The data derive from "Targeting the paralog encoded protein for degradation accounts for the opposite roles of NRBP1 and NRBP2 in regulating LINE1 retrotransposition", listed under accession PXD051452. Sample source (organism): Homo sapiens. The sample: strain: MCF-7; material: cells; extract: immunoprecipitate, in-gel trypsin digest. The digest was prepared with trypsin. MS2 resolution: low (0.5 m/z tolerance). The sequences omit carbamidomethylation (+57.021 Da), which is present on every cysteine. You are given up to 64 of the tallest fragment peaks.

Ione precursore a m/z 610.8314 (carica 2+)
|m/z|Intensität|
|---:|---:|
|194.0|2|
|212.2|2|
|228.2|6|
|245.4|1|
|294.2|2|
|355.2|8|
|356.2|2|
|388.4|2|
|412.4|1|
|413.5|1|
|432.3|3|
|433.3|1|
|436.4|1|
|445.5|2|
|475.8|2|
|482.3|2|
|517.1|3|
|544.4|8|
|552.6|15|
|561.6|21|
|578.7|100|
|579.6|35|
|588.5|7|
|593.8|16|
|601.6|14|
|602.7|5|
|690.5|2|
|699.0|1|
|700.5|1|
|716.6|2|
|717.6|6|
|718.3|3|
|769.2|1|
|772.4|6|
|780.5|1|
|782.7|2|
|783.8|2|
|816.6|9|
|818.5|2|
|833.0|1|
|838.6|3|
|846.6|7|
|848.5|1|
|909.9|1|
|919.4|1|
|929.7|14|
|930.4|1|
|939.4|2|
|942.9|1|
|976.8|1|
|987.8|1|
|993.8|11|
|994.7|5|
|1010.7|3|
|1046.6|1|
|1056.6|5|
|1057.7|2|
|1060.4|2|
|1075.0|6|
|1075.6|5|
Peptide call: VQM[+15.9949]EELSKLK (confidence 0.99)
Chemical formula: C52H93N13O18S | Precursor error: +0.0 ppm | Explained intensity: 28% | Bond coverage: 5 of 9 | Protein's organism: Homo sapiens | Measured neutral mass: 1219.648 Da | Stretches of unproven order: L6-K10
Fragment ions: 228.2 [b2] | 552.6 [y9-H2O 2+] | 561.6 [y9 2+] | 588.5 [y5] | 601.6 [prec-H2O 2+] | 717.6 [y6] | 816.6 [b7-NH3] | 846.6 [y7] | 993.8 [y8] | 994.7 [y8 isotope] | 1056.6 [b9-H2O]